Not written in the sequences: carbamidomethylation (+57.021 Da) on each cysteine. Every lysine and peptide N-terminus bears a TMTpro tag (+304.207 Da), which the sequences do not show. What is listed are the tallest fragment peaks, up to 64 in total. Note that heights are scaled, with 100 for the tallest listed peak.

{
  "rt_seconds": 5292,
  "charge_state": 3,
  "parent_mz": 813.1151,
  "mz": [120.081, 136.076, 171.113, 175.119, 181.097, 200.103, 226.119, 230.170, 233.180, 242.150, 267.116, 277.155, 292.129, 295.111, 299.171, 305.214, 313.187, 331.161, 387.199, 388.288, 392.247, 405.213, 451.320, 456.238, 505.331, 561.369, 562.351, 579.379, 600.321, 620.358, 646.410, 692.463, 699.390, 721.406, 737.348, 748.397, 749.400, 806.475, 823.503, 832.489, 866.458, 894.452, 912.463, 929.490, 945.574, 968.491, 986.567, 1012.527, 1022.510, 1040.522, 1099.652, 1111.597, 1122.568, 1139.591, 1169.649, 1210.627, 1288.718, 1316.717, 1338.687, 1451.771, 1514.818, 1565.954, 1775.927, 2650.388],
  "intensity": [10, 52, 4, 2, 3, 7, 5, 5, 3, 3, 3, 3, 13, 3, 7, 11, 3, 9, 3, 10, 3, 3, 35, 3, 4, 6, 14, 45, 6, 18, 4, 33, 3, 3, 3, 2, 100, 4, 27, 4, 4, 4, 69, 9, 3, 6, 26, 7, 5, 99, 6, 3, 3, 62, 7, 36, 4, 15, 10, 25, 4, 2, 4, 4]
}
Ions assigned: 451.320 = y1+ +K | 579.379 = y2+ +Q | 692.463 = y3+ +I | 823.503 = y4+ +M | 986.567 = y5+ +Y | 1099.652 = y6+ +L | 392.247 = b1+ +S | 505.331 = b2+ +L | 620.358 = b3+ +D | 749.400 = b4+ +E | 912.463 = b5+ +Y | 1040.522 = b6+ +Q | 1139.591 = b7+ +V | 1210.627 = b8+ +A | 1338.687 = b9+ +Q | 1451.771 = b10+ +L | 561.369 = y2-H2O+ | 562.351 = y2-NH3+ | 806.475 = y4-NH3+ | 894.452 = b5-H2O+ | 1022.510 = b6-H2O+ | 1122.568 = b7-NH3+ | 721.406 = a4+ | 1012.527 = a6+ | 1111.597 = a7+ | 171.113 = internal-VA | 200.103 = internal-AQ | 242.150 = internal-QL | 267.116 = internal-YM-CO | 277.155 = internal-LY | 292.129 = internal-YQ | 295.111 = internal-YM | 299.171 = internal-QVA | 313.187 = internal-AQL | 405.213 = internal-QLY | 136.076 = Y immonium | 305.214 = cleaved tag
Call: SLDEYQVAQLYMIQK - confident
Modified residues: only the fixed ones
Error: +0.6 ppm
Intensity explained: 85%
Backbone bonds with an ion: 14 of 14
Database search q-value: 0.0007
Species: Rattus norvegicus

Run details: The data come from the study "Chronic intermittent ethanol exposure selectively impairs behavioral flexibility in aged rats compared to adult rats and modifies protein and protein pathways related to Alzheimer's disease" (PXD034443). The sample material stems from Rattus norvegicus. The sample: material: hippocampus; time: aged (70 weeks old at start); tmt mix: ethanol gavage and water gavage rats; fraction: 6. The enzyme used for digestion was trypsin. Measurements were performed with Q Exactive HF as the instrument.